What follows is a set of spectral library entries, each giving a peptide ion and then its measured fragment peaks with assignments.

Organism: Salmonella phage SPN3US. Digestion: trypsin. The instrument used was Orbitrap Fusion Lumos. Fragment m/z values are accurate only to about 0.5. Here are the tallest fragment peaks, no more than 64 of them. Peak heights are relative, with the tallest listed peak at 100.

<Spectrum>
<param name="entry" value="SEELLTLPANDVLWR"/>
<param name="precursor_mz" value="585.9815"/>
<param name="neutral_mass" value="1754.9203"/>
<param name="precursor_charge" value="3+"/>
<mz>120.2 129.3 136.1 141.2 143.1 147.1 157.2 159.2 169.2 171.1 175.2 185.2 187.1 189.1 200.2 201.2 215.2 217.2 229.2 243.2 259.2 271.2 286.2 299.2 310.3 316.2 317.3 346.1 370.3 398.2 401.5 415.2 416.3 439.2 451.2 457.3 459.2 469.2 472.3 473.2 474.3 485.7 486.4 487.2 529.3 541.3 542.3 558.3 568.3 569.2 571.3 573.3 655.3 658.4 689.3 757.4 802.4 803.4 873.4 886.5 970.4 971.4 1015.5 1072.5</mz>
<h>35 28 19 20 44 26 45 22 28 23 32 20 34 23 36 23 23 34 21 21 20 26 31 24 26 21 41 28 19 26 35 22 38 20 24 21 28 25 28 32 25 49 42 22 31 21 32 26 51 29 21 32 23 59 46 73 99 27 32 60 46 43 24 100</h>
<label>"" "" "" "" "" "" "" "immonium W" "" "" "y1" "" "" "a2" "" "" "" "b2" "" "" "" "" "" "" "" "" "" "b3" "" "" "" "" "" "" "" "y3-NH3" "b4" "" "" "" "" "y8(2+)" "" "" "" "" "y9(2+)" "" "" "" "" "y4" "b6-H2O" "" "" "" "y6" "y6 isotope" "y7" "" "y8" "" "" ""</label>
</Spectrum>
Confidence: 0.99

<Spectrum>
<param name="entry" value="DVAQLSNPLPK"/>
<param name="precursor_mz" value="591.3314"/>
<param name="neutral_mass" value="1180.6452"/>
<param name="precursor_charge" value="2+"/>
<mz>110.1 157.2 158.2 169.2 175.2 183.3 185.3 187.2 197.2 199.4 200.2 215.2 223.2 244.2 251.2 284.2 286.2 299.2 303.3 346.3 364.3 414.3 440.0 442.4 454.4 466.7 475.6 527.4 533.3 537.3 538.3 539.5 542.5 548.4 568.4 570.3 582.5 585.6 586.9 599.6 628.3 636.3 637.4 647.4 649.6 655.4 660.8 666.9 704.7 737.4 738.4 740.1 744.5 746.5 768.5 799.6 808.6 858.0 866.7 879.5 896.5 899.1 950.7 967.5</mz>
<h>86 20 10 21 11 16 13 97 10 12 41 70 43 60 58 11 25 16 11 29 20 19 26 17 27 12 12 18 34 43 14 17 14 10 14 14 15 13 43 25 10 30 12 13 15 82 16 59 22 32 14 26 10 14 100 13 32 10 16 17 35 16 14 58</h>
<label>"" "" "" "" "" "" "" "a2" "b2-H2O" "" "" "b2" "" "y2" "" "" "b3" "" "" "" "" "b4" "" "" "y4" "" "" "b5" "" "" "" "" "" "" "y5" "" "precursor-H2O(2+)" "" "" "" "" "" "" "" "" "y6" "" "" "" "" "" "" "" "" "y7" "" "" "" "" "y8-NH3" "y8" "" "" "y9"</label>
</Spectrum>
Confidence: 0.99

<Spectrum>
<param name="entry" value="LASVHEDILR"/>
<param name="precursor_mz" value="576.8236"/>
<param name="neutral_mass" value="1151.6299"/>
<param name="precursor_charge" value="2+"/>
<mz>110.1 120.1 129.2 130.0 136.1 141.0 145.1 147.1 157.2 159.1 169.1 170.2 173.1 175.2 185.1 187.1 197.2 199.2 211.2 214.2 227.3 232.1 245.2 254.2 272.2 300.1 325.3 345.3 355.1 386.3 391.7 393.2 401.2 409.4 441.3 462.4 473.4 480.5 483.3 484.7 496.4 508.2 511.6 516.3 517.4 518.4 520.4 531.7 532.4 555.0 559.0 568.0 645.4 663.5 732.5 733.5 740.4 782.5 853.5 883.5 921.5 966.6 968.5 1039.6</mz>
<h>24 26 40 18 28 18 19 22 72 27 19 31 19 48 54 36 21 29 21 19 22 65 29 40 35 22 18 21 62 20 99 18 34 18 36 17 21 17 19 46 18 27 28 31 20 21 59 24 21 18 30 100 62 19 20 18 26 100 21 25 55 35 58 29</h>
<label>"immonium H" "" "" "" "" "" "" "" "a2" "" "" "" "" "y1" "b2" "" "" "" "" "" "" "" "" "b3-H2O" "b3" "" "" "" "" "" "y6(2+)" "" "y3" "" "y7(2+)" "" "" "" "" "y8(2+)" "" "b5" "" "y4" "" "" "y9(2+)" "" "" "" "" "precursor-H2O(2+)" "y5" "" "" "" "" "y6" "" "" "" "" "y8" "y9"</label>
</Spectrum>
Confidence: 0.99